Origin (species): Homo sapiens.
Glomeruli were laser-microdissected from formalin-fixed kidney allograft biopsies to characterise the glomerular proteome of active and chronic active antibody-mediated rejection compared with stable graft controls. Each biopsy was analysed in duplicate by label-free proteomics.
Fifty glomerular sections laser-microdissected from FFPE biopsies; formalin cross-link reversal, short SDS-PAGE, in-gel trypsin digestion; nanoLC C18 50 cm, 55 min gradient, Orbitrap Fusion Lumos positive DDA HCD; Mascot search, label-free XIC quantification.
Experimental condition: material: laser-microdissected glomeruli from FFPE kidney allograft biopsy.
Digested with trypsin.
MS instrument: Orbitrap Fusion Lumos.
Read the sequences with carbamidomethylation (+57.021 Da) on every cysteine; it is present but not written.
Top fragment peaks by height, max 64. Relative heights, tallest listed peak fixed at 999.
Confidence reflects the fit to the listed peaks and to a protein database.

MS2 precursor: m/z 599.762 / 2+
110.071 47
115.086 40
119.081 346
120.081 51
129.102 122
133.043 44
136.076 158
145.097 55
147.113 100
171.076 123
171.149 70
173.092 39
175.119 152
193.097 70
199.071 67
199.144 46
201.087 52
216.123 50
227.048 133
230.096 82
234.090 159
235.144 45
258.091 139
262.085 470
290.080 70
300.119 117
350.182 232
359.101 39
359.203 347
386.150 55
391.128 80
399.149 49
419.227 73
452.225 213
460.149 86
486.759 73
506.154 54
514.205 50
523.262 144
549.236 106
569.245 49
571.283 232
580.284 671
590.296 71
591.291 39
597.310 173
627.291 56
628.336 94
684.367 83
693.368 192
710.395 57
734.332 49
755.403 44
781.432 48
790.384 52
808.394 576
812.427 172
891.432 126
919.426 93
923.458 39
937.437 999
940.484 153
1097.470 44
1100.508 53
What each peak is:
* 175.119 = y1 +R
* 452.225 = y4 +GGY
* 523.262 = y5 +A
* 580.284 = y6 +G
* 693.368 = y7 +L
* 808.394 = y8 +S[Formyl]
* 937.437 = y9 +E
* 1097.470 = y10 +C
* 549.236 = y10 2+
* 262.085 = b2 +TC
* 391.128 = b3 +E
* 506.154 = b4 +S[Formyl]
* 790.384 = y8-H2O
* 919.426 = y9-H2O
* 234.090 = a2
* 290.080 = internal CE
* 133.043 = C(cam) immonium
* 136.076 = Y immonium
Peptide: TCES[Formyl]LGAGGYR
Confidence: 90%
Formula: C48H75N15O19S
Source protein: Basement membrane-specific heparan sulfate proteoglycan core protein (HSPG2, P98160)
Precursor neutral mass: 1197.509 Da